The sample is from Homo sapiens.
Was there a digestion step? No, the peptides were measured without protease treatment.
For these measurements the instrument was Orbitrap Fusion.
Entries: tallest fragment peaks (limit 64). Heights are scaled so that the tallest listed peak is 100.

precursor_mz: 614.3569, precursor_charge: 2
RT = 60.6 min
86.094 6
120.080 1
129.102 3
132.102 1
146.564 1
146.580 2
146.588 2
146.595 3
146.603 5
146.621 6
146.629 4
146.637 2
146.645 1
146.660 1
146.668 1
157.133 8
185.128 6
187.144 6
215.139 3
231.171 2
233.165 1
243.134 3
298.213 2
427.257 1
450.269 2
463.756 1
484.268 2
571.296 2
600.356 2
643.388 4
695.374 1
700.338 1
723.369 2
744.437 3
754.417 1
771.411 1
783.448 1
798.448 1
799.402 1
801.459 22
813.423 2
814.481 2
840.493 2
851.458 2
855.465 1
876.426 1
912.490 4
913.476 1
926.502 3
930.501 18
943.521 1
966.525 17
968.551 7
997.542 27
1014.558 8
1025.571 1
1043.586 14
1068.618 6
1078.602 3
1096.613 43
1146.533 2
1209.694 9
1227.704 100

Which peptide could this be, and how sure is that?
ALLEGTGRQAVL
Conf.: very high

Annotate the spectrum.
132.102 y1; 157.133 a2; 185.128 b2; 215.139 internal-LE-CO; 231.171 y2; 243.134 internal-LE; 298.213 b3; 427.257 b4; 463.756 b9^2; 643.388 y6; 744.437 y7; 783.448 y8-H2O; 798.448 b8; 801.459 y8; 912.490 y9-H2O; 913.476 y9-NH3; 926.502 b9; 930.501 y9; 997.542 b10; 1025.571 y10-H2O; 1043.586 y10; 1068.618 a11; 1078.602 b11-H2O; 1096.613 b11; 1227.704 parent

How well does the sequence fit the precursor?
The calculated m/z comes out at 614.3564, for an error of +0.8 ppm.

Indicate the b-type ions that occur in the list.
b2, b3, b4, b8, b9, b10 and b11.

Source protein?
Copper chaperone for superoxide dismutase (CCS, O14618), residues 64 to 75.